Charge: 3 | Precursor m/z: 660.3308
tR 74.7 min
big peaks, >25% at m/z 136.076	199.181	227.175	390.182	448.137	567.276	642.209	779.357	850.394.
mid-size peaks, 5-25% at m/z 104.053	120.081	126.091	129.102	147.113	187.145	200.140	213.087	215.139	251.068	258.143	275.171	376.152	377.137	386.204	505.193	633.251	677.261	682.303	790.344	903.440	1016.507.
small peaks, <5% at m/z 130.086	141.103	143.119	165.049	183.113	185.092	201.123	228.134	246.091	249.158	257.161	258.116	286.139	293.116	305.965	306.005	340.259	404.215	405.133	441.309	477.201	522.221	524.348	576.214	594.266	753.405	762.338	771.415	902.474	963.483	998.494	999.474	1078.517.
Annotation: 147.113 y1 +K, 275.171 y2 +Q, 404.215 y3 +E, 567.276 y4 +Y, 682.303 y5 +D, 779.357 y6 +P, 390.182 y6 2+, 850.394 y7 +A, 963.483 y8 +I, 227.175 b2 +LL, 340.259 b3 +I, 441.309 b4 +T, 1016.507 b10, 129.102 y1-H2O, 130.086 y1-NH3, 257.161 y2-H2O, 258.143 y2-NH3, 386.204 y3-H2O, 524.348 b5-H2O, 998.494 b10-H2O, 999.474 b10-NH3, 199.181 a2, 185.092 PD-CO internal, 187.145 IT-CO internal, 200.140 NI-CO internal, 213.087 PD internal, 215.139 IT internal, 228.134 NI internal, 246.091 MN internal, 376.152 PDY internal, 505.193 PDYE internal, 633.251 PDYEQ internal, 104.053 immonium M, 136.076 immonium Y
Candidates: {"LLITTDGGMNIAPDYEQK": "very high"}
Calculated monoisotopic mass: 1977.9717 Da; Error: -0.6 ppm; Share of listed intensity explained: 72%; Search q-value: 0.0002; Protein match: Phosphate butyryltransferase (Phosphotransbutyrylase) (ptb1, Q189Q9); Location: 136-153; Species: Clostridioides difficile

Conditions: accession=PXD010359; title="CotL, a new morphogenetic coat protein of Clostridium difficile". The sample was obtained from Clostridioides difficile 630. Conditions of this sample: strain: 630; material: spores; extract: total spore proteins, urea 8 M. Enzyme used for proteolysis: trypsin. Instrument used: Q Exactive HF. Fragmentation used: HCD.